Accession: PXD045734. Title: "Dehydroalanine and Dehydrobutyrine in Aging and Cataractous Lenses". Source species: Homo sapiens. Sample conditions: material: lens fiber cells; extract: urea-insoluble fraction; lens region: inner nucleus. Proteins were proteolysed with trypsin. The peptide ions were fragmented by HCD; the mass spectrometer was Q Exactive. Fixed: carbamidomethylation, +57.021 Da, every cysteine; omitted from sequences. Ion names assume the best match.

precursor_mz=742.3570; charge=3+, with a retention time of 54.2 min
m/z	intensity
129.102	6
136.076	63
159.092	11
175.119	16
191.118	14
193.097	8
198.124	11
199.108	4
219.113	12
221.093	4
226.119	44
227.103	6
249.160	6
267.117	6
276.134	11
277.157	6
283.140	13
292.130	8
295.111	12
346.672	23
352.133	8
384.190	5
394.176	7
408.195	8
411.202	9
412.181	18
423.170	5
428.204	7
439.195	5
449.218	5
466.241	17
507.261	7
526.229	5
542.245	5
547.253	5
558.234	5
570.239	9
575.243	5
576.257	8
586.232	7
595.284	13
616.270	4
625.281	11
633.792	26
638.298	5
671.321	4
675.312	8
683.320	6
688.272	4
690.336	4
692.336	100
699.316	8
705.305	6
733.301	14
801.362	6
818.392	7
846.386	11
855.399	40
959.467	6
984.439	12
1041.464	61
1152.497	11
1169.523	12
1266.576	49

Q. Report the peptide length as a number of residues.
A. It has 18 residues.

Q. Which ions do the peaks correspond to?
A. 175.119 [y1]; 466.241 [y3]; 595.284 [y4]; 692.336 [y5]; 346.672 [y5++]; 855.399 [y6]; 428.204 [y6++]; 984.439 [y7]; 1041.464 [y8]; 1169.523 [y9]; 1266.576 [y10]; 633.792 [y10++]; 690.336 [y11++]; 219.113 [b2]; 276.134 [b3]; 439.195 [b4]; 570.239 [b5]; 733.301 [b6]; 846.386 [b7]; 959.467 [b8]; 449.218 [y3-NH3]; 675.312 [y5-NH3]; 1152.497 [y9-NH3]; 576.257 [y9-H2O++]; 625.281 [y10-NH3++]; 191.118 [a2]; 411.202 [a4]; 542.245 [a5]; 705.305 [a6]; 818.392 [a7]; 193.097 [GY-CO internal]; 198.124 [PQ-CO internal]; 199.108 [PE-CO internal]; 221.093 [GY internal]; 226.119 [PQ internal]; 227.103 [PE internal]; 249.160 [YI-CO internal]; 267.117 [YM-CO internal]; 277.157 [YI internal]; 283.140 [PQG internal]; 292.130 [YQ internal]; 295.111 [YM internal]; 352.133 [GYM internal]; 408.195 [MYI internal]; 412.181 [PQGE internal]; 423.170 [AGYM internal]; 575.243 [PQGEY internal]; 136.076 [immonium Y]

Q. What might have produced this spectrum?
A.
* FAGYMYILPQGEYPEYQR [99%]

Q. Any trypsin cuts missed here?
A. None were missed.

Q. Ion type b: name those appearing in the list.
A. b2, b3, b4, b5, b6, b7 and b8.

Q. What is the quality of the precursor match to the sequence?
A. The error is +8.6 ppm relative to the theoretical m/z of 742.3506.